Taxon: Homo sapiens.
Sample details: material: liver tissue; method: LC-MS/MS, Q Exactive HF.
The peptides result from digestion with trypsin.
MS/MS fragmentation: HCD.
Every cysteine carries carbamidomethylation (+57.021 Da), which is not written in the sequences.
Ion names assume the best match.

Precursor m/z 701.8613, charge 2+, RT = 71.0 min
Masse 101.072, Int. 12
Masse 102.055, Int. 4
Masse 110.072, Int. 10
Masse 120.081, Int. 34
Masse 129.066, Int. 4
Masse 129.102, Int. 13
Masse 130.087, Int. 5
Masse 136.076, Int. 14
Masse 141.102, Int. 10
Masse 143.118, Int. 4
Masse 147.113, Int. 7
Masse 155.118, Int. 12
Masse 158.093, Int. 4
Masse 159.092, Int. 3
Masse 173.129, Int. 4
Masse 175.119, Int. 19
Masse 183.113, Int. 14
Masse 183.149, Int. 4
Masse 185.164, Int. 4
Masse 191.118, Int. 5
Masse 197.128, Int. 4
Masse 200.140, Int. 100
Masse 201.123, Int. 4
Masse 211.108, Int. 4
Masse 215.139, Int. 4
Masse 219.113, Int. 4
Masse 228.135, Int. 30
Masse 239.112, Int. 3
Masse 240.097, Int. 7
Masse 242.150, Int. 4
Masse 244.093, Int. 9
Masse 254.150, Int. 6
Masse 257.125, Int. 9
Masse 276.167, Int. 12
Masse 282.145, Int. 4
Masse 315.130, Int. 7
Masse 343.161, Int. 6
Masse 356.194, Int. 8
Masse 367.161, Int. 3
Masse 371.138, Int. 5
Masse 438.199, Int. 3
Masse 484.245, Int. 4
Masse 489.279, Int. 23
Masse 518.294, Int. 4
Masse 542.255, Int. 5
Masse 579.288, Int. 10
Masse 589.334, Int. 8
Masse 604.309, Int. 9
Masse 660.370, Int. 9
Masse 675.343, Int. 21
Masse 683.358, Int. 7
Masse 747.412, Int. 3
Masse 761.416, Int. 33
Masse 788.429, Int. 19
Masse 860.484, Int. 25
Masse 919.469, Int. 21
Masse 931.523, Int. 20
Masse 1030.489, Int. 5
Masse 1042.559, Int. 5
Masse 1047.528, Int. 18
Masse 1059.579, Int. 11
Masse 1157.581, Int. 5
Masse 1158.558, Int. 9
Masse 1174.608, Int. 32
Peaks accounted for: 200.140: a2, 761.416: y7, 1174.608: y11, 228.135: b2, 860.484: y8, 931.523: y9, 175.119: y1, 183.113: internal-VT-H2O, 276.167: y2, 101.072: Q immonium, 1059.579: y10, 579.288: y11-NH3++, 244.093: internal-DQ, 660.370: y6, 589.334: y5, 315.130: internal-DQA, 343.161: b3, 542.255: b5, 1042.559: y10-NH3, 1157.581: y11-NH3, 201.123: internal-VT, 158.093: y1-NH3, 518.294: y4, 173.129: internal-VT-CO, 102.055: E immonium, 211.108: b2-NH3
Top hit: NIDQAVTAALETR as its M+1 isotope
Match confidence: fairly confident, 90%
Monoisotopic mass: 1400.7260 Da | Neutral mass: 1401.708 Da (M+1 peak)